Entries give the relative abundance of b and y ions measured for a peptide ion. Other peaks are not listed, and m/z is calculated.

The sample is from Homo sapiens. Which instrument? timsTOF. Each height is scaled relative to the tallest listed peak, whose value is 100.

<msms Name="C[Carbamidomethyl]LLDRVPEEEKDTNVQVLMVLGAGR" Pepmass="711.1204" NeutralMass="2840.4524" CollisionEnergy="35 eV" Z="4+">
<MZ>274.122 303.178 329.671 360.199 473.283 492.253 572.352 658.334 703.392 742.856 757.403 793.380 816.476 850.401 899.936 915.544 963.965 983.498 1013.499 1043.603 1070.041 1112.541 1135.561 1185.096 1241.638 1369.678</MZ>
<i>20 26 27 51 100 27 50 26 74 32 20 22 42 20 32 18 21 13 20 3 14 16 28 18 6 11</i>
<ion>"b2" "y3" "b5^2+" "y4" "y5" "b8^2+" "y6" "b5" "y7" "b12^2+" "b6" "b13^2+" "y8" "b14^2+" "b15^2+" "y9" "b16^2+" "b8" "b17^2+" "y10" "b18^2+" "b9" "b19^2+" "b20^2+" "b21^2+" "b11"</ion>
</msms>

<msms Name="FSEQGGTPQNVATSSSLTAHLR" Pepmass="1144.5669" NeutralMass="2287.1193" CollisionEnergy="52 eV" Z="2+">
<MZ>425.262 496.299 606.252 710.431 797.463 971.527 1072.575 1143.612 1145.522</MZ>
<i>59 100 71 34 87 32 88 95 34</i>
<ion>"y3" "y4" "b6" "y6" "y7" "y9" "y10" "y11" "b11"</ion>
</msms>

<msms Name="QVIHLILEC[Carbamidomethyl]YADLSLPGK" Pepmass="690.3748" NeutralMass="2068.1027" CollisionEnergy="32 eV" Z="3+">
<MZ>301.187 414.271 482.261 501.303 562.276 591.361 704.445 729.414 800.451 817.529 921.495 946.572 1106.603 1269.666</MZ>
<i>100 55 49 58 66 40 29 50 33 62 49 41 6 16</i>
<ion>"y3" "y4" "y9^2+" "y5" "y10^2+" "b5" "b6" "y7" "y8" "b7" "y16^2+" "b8" "b9" "b10"</ion>
</msms>

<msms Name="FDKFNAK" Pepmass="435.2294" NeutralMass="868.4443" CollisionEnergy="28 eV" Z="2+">
<MZ>332.193 391.198 479.261 538.266 607.356 652.309 722.383 723.346</MZ>
<i>23 21 66 35 74 50 100 15</i>
<ion>"y3" "b3" "y4" "b4" "y5" "b5" "y6" "b6"</ion>
</msms>

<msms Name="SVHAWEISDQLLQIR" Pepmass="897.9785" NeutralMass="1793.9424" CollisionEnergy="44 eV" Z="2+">
<MZ>324.167 395.204 416.262 529.346 581.283 642.430 710.326 770.488 823.410 885.515 972.547 1085.631 1214.674 1266.611 1379.695 1400.753 1471.790</MZ>
<i>9 100 26 56 52 46 44 55 64 41 37 59 16 50 34 18 24</i>
<ion>"b3" "b4" "y3" "y4" "b5" "y5" "b6" "y6" "b7" "y7" "y8" "y9" "y10" "b11" "b12" "y11" "y12"</ion>
</msms>

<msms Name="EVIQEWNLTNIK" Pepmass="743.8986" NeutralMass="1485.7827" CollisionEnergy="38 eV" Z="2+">
<MZ>229.118 342.202 374.240 470.261 475.287 588.372 599.304 702.414 888.494 1017.536 1145.595 1258.679</MZ>
<i>49 61 70 44 38 100 50 40 35 51 36 5</i>
<ion>"b2" "b3" "y3" "b4" "y4" "y5" "b5" "y6" "y7" "y8" "y9" "y10"</ion>
</msms>

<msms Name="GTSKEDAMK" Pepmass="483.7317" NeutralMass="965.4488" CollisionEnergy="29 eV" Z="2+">
<MZ>349.190 464.217 503.246 593.260 618.273 689.310 721.355 808.387 820.351</MZ>
<i>40 30 19 43 29 37 22 100 53</i>
<ion>"y3" "y4" "b5" "y5" "b6" "b7" "y6" "y7" "b8"</ion>
</msms>

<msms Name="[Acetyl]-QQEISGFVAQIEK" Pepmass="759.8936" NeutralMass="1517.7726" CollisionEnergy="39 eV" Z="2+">
<MZ>428.178 517.298 628.294 687.404 978.525 1002.489 1130.548 1243.632</MZ>
<i>100 76 70 85 44 81 56 36</i>
<ion>"b3" "y4" "b5" "y6" "y9" "b9" "b10" "b11"</ion>
</msms>

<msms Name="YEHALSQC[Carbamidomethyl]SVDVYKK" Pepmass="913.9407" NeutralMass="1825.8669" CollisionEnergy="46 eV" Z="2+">
<MZ>275.208 430.172 438.271 501.209 537.340 614.293 652.366 701.325 751.435 829.384 838.467 998.498 1126.556 1213.588 1326.672 1397.709</MZ>
<i>65 56 33 98 100 32 31 40 38 48 31 30 14 29 30 32</i>
<ion>"y2" "b3" "y3" "b4" "y4" "b5" "y5" "b6" "y6" "b7" "y7" "y8" "y9" "y10" "y11" "y12"</ion>
</msms>

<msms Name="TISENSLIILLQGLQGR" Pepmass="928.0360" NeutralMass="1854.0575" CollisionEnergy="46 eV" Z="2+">
<MZ>473.283 658.363 771.447 884.531 997.615 1110.699</MZ>
<i>52 60 66 74 100 60</i>
<ion>"y4" "y6" "y7" "y8" "y9" "y10"</ion>
</msms>